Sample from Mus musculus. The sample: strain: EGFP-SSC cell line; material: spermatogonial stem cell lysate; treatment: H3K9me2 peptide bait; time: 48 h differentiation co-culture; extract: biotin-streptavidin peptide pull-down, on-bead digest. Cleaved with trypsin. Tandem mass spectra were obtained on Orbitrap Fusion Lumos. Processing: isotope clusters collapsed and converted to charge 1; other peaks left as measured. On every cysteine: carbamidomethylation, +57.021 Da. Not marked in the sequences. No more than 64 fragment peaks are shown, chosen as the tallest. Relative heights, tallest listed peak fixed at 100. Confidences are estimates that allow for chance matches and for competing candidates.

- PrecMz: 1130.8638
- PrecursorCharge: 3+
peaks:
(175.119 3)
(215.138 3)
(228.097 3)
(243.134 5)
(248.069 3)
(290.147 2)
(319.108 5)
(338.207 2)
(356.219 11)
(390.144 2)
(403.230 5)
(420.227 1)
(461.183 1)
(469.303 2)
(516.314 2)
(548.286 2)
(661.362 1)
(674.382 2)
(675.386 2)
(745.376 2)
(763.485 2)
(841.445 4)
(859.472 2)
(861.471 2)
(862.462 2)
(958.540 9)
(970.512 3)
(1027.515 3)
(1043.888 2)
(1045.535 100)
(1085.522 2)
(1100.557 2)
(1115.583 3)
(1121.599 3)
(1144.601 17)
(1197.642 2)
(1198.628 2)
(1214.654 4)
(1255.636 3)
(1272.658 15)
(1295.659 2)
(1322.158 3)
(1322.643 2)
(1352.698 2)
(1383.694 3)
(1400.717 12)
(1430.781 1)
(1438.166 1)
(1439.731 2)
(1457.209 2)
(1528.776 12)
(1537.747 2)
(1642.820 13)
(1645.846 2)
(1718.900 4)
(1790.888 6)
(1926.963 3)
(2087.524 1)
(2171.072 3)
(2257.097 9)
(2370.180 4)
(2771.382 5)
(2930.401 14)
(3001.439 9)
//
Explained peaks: y3 +CLK at 420.23, y4 +Q at 548.29, y5 +L at 661.36, y8 +PSL at 958.54, y9 +Y at 1121.60, y11 +SS at 1295.66, y12 +G at 1352.70, y13 +S at 1439.73, y18 at 1926.96, y20^2+ +GW at 1085.52, y21 +S at 2257.10, y22 +I at 2370.18, y24^2+ +CL at 1322.16, y27 +GTE at 2930.40, y28 +A at 3001.44, b2 +SC at 248.07, b3 +A at 319.11, b4 +A at 390.14, b5 +A at 461.18, y27-NH3^2+ at 1457.21
ID: SCAAAGTECLISGWGNTKSSGSSYPSLLQCLK [0.99]
Modifications: only the fixed ones; Chemical formula: C142H228N40O50S3; Precursor error: +0.2 ppm; Organism: Sus scrofa